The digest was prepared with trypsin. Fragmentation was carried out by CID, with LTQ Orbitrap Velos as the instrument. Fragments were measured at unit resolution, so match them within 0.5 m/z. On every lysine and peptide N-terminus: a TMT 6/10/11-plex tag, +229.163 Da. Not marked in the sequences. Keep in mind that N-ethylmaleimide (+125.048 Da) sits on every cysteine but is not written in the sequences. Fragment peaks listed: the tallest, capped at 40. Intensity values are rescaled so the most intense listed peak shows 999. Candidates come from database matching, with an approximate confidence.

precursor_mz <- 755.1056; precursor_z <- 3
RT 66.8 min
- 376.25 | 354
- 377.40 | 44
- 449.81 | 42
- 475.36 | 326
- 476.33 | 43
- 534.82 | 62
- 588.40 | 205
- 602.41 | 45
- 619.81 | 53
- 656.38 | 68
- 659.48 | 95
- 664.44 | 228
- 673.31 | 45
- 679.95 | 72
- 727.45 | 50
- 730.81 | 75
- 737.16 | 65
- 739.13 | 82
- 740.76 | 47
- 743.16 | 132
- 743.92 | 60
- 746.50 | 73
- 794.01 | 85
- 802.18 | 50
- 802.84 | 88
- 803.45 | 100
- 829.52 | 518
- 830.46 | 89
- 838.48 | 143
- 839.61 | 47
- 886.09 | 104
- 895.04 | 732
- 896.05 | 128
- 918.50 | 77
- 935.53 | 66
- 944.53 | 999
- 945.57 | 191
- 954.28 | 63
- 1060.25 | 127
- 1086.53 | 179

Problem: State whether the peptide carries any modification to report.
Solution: No, there is none to report.

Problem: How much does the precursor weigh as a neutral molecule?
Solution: 2262.295 Da, found by subtracting 1.00728 from the m/z and multiplying the difference by 3.

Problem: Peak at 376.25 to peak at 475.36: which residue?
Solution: gap=99.11; residue=valine (V); residue mass=99.07

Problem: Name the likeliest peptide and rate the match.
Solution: ATTVNIGSISTADGSALVK
Chance of being right: 99%

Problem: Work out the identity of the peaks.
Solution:
y1 376.25
y1 M+1 377.40
y2 475.36
y2 M+1 476.33
b9-H2O++ 534.82
y3 588.40
b4 602.41
y4 659.48
b12-H2O++ 664.44
b12++ 673.31
b13++ 730.81
y5 746.50
b15-H2O++ 794.01
b15++ 802.84
y6 803.45
b6 829.52
b6 M+1 830.46
b16++ 838.48
b17-H2O++ 886.09
b17++ 895.04
y7 918.50
b18-H2O++ 935.53
b18++ 944.53
b9 1086.53

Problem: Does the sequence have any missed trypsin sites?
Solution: Zero.

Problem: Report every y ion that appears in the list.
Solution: y1, y2, y3, y4, y5, y6 and y7.